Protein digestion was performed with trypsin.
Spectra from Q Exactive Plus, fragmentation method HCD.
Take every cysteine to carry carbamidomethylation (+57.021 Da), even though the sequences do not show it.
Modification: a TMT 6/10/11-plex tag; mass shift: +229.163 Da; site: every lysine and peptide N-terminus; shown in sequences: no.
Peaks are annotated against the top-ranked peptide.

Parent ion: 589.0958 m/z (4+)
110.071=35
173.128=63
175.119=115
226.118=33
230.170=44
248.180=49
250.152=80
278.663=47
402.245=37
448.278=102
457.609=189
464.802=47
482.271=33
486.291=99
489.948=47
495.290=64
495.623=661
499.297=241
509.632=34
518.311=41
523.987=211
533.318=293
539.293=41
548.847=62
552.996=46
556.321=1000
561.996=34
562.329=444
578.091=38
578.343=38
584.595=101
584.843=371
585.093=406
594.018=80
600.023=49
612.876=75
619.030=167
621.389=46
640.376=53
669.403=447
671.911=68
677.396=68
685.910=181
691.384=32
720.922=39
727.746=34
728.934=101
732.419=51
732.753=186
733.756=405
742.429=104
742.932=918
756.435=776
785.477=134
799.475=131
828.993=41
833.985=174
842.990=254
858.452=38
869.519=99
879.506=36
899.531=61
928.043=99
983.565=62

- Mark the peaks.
  y1 = 175.12, y3 = 402.25, y4 = 499.30, y4(2+) = 250.15, y5 = 556.32, y5(2+) = 278.66, y6 = 669.40, y7 = 756.44, y8 = 869.52, y9 = 983.57, b7(2+) = 621.39, b8(2+) = 685.91, b8(3+) = 457.61, b9(2+) = 742.93, b9(3+) = 495.62, b10(2+) = 799.48, b10(3+) = 533.32, b11(2+) = 842.99, b11(3+) = 562.33, b12(2+) = 899.53, b12(3+) = 600.02, b13(2+) = 928.04, b13(3+) = 619.03, y4-17 = 482.27, y5-17 = 539.29, b4-17(2+) = 464.80, b6-17(2+) = 548.85, b7-17(2+) = 612.88, b8-17(2+) = 677.40, b11-18(2+) = 833.99, p-18(4+) = 584.60, p-17(4+) = 584.84, int PQ = 226.12, tag ion = 230.17, p-17(4+) 13C = 585.09

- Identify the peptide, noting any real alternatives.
  KTTRPAQENISLGPQVR, probability 99%

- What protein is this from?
  40S ribosomal protein S14-like protein (CTHT_0071230, G0SFL1, Chaetomium thermophilum), residues 5 to 21.

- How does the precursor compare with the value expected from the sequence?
  Calculation gives m/z 589.0984, hence an error of -4.3 ppm.

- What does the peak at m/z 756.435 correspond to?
  The ion y7 accounts for m/z 756.435: the last 7 residues (SLGPQVR), charge 1+.

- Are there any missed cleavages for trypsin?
  Missed cleavages: 1; C-terminal to K1.